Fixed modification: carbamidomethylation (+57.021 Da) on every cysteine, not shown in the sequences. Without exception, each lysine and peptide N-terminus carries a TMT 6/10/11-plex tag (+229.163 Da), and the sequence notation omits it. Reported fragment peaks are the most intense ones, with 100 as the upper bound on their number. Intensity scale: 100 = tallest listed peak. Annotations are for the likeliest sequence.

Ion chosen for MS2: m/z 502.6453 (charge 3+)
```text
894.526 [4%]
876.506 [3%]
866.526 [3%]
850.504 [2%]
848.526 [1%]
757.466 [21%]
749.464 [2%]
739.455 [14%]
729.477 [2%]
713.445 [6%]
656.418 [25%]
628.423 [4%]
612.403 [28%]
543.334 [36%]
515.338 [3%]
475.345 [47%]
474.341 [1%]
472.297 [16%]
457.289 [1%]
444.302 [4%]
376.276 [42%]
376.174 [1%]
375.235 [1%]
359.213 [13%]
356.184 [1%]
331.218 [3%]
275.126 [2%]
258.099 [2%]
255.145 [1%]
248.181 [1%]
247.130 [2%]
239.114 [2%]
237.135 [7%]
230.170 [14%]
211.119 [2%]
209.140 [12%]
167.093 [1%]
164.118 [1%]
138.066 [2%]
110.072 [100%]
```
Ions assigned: {"y1 +K": 376.276, "y2 +V": 475.345, "y3 +H": 612.403, "y4 +H": 749.464, "y4++": 375.235, "y5 +T": 850.504, "b1 +E": 359.213, "b2 +I": 472.297, "b3 +A": 543.334, "b4 +I": 656.418, "b5 +T": 757.466, "b6 +H": 894.526, "b5-H2O": 739.455, "a1": 331.218, "a2": 444.302, "a3": 515.338, "a4": 628.423, "a6": 866.526, "internal HV-CO": 209.140, "internal TH-CO": 211.119, "internal HV": 237.135, "internal TH": 239.114, "internal HH-CO": 247.130, "internal HH": 275.126, "internal THH": 376.174, "immonium H": 110.072, "intact tag": 230.170}
Possible sequences:
1. EIAITHHVK (confidence 0.99)
Modifications: only the fixed ones | Chemical formula: C63[13C]8H118N16[15N]2O17 | Explained intensity: 94% | Bonds covered: 8 of 8 | Source protein: Ribosomal protein S6 kinase alpha-3 (RPS6KA3, P51812) | Residues: 49-57 | Residues the ladder does not order: none

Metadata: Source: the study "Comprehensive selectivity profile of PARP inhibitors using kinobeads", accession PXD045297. The sample was taken from Homo sapiens. Sample conditions: material: lysate mix of HEK293, K-562, HepG2 cells and placenta; method: kinobeads pull-down, TMT labelled. Proteins were proteolysed with trypsin.